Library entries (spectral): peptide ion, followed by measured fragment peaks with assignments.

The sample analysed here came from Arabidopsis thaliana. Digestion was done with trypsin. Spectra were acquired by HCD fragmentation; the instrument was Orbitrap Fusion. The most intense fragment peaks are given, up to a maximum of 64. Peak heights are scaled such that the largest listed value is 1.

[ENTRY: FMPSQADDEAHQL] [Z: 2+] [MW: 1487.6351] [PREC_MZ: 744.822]
ProductMz|rel. int.|label
101.070|0.10|immonium Q
110.071|0.23|immonium H
120.080|0.23|immonium F
136.075|0.09|
147.111|0.07|
157.097|0.22|
158.096|0.07|
175.118|0.09|
181.635|0.27|
182.044|0.10|
185.092|0.22|
186.248|0.07|
187.993|0.07|
199.072|0.06|
203.118|1.00|
205.303|0.06|
242.149|0.14|y(2)-H2O
243.132|0.18|y(2)-NH3
247.246|0.07|
251.121|0.82|a(2)
257.223|0.09|
260.159|0.17|y(2)
266.125|0.16|
279.115|0.16|b(2)
287.053|0.10|
295.140|0.27|int PSQ-H2O
313.152|0.21|int PSQ
397.220|0.35|y(3)
468.257|0.10|y(4)
476.694|0.13|
484.708|0.16|
499.211|0.14|
505.226|0.10|
540.225|0.16|
540.723|0.27|
549.234|0.10|
574.306|0.09|
597.267|0.11|y(11)-NH3^2
597.761|0.12|
605.773|0.24|y(11)^2
606.272|0.76|
614.314|0.10|
654.782|0.09|
712.329|0.17|y(6)
726.282|0.10|
767.285|0.10|
768.299|0.14|
827.351|0.22|y(7)
828.356|0.25|
898.391|0.19|y(8)
899.400|0.38|
951.380|0.17|
952.386|0.26|
1009.424|0.11|y(9)-NH3
1010.430|0.14|y(9)-NH3 13C
1026.449|0.10|y(9)
1027.476|0.10|
1080.435|0.11|
1096.433|0.09|
1113.484|0.18|y(10)
1114.481|0.43|
1210.539|0.25|y(11)
1211.537|0.56|
1227.602|0.12|
Match probability: 99%

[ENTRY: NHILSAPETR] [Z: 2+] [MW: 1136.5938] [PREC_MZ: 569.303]
ProductMz|rel. int.|label
86.178|0.14|
90.918|0.16|
129.622|0.15|
181.636|0.21|
191.248|0.16|
223.900|0.18|
235.085|0.48|b(2)-NH3
252.113|1.00|b(2)
276.170|0.29|y(2)
336.295|0.15|
365.197|0.40|b(3)
401.777|0.18|
502.268|0.23|y(4)
537.532|0.18|
660.339|0.45|y(6)
773.428|0.96|y(7)
886.518|0.56|y(8)
969.146|0.18|
Match probability: 99%

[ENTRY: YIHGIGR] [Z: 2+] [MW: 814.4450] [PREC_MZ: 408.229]
ProductMz|rel. int.|label
72.080|0.04|
84.081|0.02|
86.096|0.29|immonium L/I
90.930|0.02|
97.299|0.02|
98.300|0.02|
110.071|0.63|immonium H
115.086|0.02|
136.075|0.59|immonium Y
143.118|0.03|
157.133|0.10|
158.093|0.03|y(1)-NH3
166.061|0.04|
172.107|0.04|
175.119|0.10|y(1)
180.640|0.02|
181.623|0.03|
181.639|0.03|
185.129|0.02|
195.087|0.12|int HG
215.114|0.07|y(2)-NH3
223.154|0.02|int IH-CO
232.142|0.03|y(2)
234.123|0.02|
249.159|0.30|a(2)
251.150|0.04|int IH
261.152|0.02|
266.708|0.02|
270.156|1.00|y(5)^2
290.159|0.03|
308.171|0.05|int IHG
308.245|0.02|
319.647|0.02|
326.697|0.03|y(6)^2
345.224|0.09|y(3)
367.211|0.03|
382.217|0.03|
390.711|0.03|
396.205|0.03|b(3)-H2O
402.196|0.02|
402.246|0.84|y(4)
414.216|0.03|b(3)
416.223|0.05|
479.272|0.03|
504.272|0.02|
522.278|0.05|y(5)-NH3
531.261|0.03|
532.252|0.04|
539.305|0.58|y(5)
539.394|0.04|
630.325|0.02|
631.323|0.06|
652.387|0.06|y(6)
Match probability: 99%